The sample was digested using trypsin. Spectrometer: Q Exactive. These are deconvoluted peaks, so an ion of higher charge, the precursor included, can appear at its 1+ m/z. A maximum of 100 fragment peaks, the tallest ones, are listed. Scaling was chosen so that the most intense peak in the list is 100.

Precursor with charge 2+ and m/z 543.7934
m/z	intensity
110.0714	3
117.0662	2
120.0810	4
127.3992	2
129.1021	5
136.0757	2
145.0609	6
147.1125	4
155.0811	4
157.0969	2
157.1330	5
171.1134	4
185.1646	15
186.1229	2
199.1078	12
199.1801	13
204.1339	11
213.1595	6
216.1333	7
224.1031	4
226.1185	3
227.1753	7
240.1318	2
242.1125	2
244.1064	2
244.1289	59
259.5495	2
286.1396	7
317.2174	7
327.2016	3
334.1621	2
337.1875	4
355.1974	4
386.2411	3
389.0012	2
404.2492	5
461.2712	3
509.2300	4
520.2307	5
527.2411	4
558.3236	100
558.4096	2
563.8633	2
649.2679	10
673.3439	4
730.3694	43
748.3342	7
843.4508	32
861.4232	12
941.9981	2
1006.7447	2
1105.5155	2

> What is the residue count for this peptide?
Residue count: 12.

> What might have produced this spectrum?
SGVLGDPGSIGK, probability 0.99

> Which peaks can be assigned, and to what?
y6+ 558.3236, b3+ 244.1289, y8+ 730.3694, y9+ 843.4508, int VL-CO 185.1646, y2+ 204.1339, int LGD 286.1396, y3+ 317.2174, a3+ 216.1333, b2+ 145.0609, int VL 213.1595, y1-H2O+ 129.1021, y4+ 404.2492, int PGS-H2O 224.1031, int LG 171.1134, y7+ 673.3439, int PG 155.0811, int PGSI 355.1974, y1+ 147.1125, b3-H2O+ 226.1185, y4-H2O+ 386.2411, y5+ 461.2712, int GVLG 327.2016, y2-H2O+ 186.1229, a2+ 117.0662, int GV 157.0969, int PGS 242.1125

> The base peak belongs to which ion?
Peak at m/z 558.3236, assigned y6+: the last 6 residues (PGSIGK), charge 1+.

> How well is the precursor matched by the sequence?
The calculated m/z equals 543.7931; accordingly, the error equals +0.5 ppm.

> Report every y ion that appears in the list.
y1, y2, y3, y4, y5, y6, y7, y8 and y9.

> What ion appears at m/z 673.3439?
What appears at m/z 673.3439 is y7+, namely the last 7 residues (DPGSIGK), charge 1+.